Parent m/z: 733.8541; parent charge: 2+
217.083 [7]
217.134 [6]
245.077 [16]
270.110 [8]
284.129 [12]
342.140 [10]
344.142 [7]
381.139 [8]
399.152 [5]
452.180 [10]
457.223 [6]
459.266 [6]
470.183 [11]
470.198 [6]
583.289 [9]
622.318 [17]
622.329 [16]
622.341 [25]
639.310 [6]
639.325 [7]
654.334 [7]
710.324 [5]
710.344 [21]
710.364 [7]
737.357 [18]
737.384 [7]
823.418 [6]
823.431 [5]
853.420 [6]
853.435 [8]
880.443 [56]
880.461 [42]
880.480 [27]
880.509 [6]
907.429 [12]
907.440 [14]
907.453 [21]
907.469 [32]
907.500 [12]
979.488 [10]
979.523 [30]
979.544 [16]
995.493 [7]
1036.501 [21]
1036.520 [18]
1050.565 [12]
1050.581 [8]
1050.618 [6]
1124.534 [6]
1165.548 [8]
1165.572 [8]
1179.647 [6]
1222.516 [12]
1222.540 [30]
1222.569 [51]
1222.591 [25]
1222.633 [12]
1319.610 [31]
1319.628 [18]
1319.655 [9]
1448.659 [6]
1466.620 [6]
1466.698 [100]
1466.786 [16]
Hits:
1. FPGEEGLDYGGVAR (90%)
Monoisotopic mass: 1465.6838 Da
Precursor error: +6.7 ppm
Intensity explained: 28%
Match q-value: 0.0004
Source protein: E3 ubiquitin-protein ligase Itchy homolog (ITCH, Q96J02)
Organism: Homo sapiens
Order taken from the database: G6-L7, G10-R14
Labelled peaks: a2 at 217.134; y5 at 459.266; y6 at 622.329; y7 at 737.357; y9 at 907.469; y10 at 1036.501; y11 at 1165.548; y12 at 1222.569; y13 at 1319.628; precursor at 1466.698
Another precursor seems to contribute: DEVEAAAQAAGIHDA (2+, m/z 734.34): b2 at 245.077; y3 at 342.140; b3 at 344.142; y9 at 853.420; y11 at 995.493; y12 at 1124.534

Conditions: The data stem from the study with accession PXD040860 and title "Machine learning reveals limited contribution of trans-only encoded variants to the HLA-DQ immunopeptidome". Sample organism: Homo sapiens. Sample conditions: run type: fraction series; strain: IHW09090; material: HLA-homozygous B lymphoblastoid cells; medium: RPMI with 15% fetal bovine serum and sodium pyruvate; extract: HLA-DQ-bound peptides (SPVL3 antibody affinity eluate); fraction: RP-HPLC fraction 20. Digestion protocol: none (no protease). The mass spectrometer used for acquisition was TripleTOF 5600.